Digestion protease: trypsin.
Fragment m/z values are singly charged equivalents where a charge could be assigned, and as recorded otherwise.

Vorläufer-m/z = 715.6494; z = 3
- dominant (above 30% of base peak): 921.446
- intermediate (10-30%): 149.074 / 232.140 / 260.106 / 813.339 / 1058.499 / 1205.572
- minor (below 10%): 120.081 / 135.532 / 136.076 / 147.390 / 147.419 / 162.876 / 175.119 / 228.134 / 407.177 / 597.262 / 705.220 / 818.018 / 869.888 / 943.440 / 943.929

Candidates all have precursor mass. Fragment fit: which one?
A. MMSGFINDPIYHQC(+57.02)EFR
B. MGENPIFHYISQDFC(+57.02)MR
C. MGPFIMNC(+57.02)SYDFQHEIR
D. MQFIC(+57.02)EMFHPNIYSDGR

Answer: D, MQFIC(+57.02)EMFHPNIYSDGR. Per candidate, the matched b and y ions number 2 for A, 1 for B, 1 for C and 10 for D.

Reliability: very high
What each peak is: y8 921.446, b2 260.106, y2 232.140, y9 1058.499, y10 1205.572, y13(2+) 813.339, y5 597.262, Y immonium 136.076, F immonium 120.081, b3 407.177, y14(2+) 869.888, y1 175.119, int. NI 228.134